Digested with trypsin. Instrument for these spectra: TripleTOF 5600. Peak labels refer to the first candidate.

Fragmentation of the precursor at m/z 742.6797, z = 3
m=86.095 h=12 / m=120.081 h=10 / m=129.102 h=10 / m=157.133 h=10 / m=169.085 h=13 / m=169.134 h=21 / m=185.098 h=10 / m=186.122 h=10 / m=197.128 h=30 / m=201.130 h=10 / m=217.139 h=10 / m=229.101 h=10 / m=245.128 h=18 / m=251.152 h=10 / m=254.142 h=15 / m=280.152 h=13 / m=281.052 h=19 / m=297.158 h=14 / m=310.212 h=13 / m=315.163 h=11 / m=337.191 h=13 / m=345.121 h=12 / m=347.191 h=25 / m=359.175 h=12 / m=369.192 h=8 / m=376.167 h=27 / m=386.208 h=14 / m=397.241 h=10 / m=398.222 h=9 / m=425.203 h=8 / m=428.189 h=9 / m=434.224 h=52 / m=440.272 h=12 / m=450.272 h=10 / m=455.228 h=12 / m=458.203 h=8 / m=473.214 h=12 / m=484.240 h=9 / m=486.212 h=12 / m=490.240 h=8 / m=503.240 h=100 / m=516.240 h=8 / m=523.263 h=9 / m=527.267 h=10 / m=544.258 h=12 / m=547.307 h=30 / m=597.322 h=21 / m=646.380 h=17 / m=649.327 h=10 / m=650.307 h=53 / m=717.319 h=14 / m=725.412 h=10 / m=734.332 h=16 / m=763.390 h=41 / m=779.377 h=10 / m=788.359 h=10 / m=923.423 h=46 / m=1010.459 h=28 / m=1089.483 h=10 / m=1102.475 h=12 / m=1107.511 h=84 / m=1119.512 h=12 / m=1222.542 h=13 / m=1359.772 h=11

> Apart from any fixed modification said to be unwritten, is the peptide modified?
Yes, modified as follows: carbamidomethylation on C13 and carbamidomethylation on C18.

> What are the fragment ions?
503.240 (y4) | 650.307 (y5 +F) | 763.390 (y6 +L) | 923.423 (y7 +C(+57.02)) | 1010.459 (y8 +S) | 1107.511 (y9 +P) | 186.122 (b2 +GK) | 315.163 (b3 +E) | 386.208 (b4 +A) | 1119.512 (b10) | 486.212 (y4-NH3) | 1089.483 (y9-H2O) | 297.158 (b3-H2O) | 1102.475 (b10-NH3) | 245.128 (int(PF)) | 345.121 (int(PSC(+57.02))) | 458.203 (int(PSC(+57.02)L)) | 473.214 (int(PFNN)) | 86.095 (immonium L/I) | 120.081 (immonium F)

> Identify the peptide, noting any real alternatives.
GKEAPFNNFNPSC(+57.02)LFPAC(+57.02)R, almost certain